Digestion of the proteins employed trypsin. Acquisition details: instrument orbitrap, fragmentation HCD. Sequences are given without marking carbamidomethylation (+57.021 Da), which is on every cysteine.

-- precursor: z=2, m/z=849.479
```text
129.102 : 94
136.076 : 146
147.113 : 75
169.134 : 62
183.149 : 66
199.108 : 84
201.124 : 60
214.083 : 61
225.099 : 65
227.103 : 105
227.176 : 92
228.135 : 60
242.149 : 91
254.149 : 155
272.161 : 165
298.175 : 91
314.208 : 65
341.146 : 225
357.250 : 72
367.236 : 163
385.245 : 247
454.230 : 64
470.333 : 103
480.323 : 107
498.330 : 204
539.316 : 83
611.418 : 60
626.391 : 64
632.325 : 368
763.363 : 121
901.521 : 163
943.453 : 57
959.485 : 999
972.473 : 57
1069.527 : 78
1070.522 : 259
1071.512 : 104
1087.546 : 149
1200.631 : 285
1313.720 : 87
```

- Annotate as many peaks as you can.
  y9 959.485 | y6 632.325 | y11 1200.631 | y10-17 1070.522 | b4 385.245 | b5 498.330 | b3 272.161 | b4-18 367.236 | b3-18 254.149 | y10 1087.546 | y7 763.363 | b5-18 480.323 | PE internal 227.103 | a5 470.333 | y1-18 129.102 | LL internal 227.176 | LQ internal 242.149 | y12 1313.720 | PE-28 internal 199.108 | y10-18 1069.527 | y1 147.113 | a4 357.250 | SLL internal 314.208 | b6 611.418 | y2-17 201.124

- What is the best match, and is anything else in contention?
  IASLLLQPVMPESTAK
Estimated probability: 0.99
Other candidates: -

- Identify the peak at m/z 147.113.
  Ion: y1. m/z: 147.113. Corresponds to the last residue (K), charge 1+.

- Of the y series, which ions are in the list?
  y1, y6, y7, y9, y10, y11 and y12.

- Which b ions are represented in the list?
  b3, b4, b5 and b6.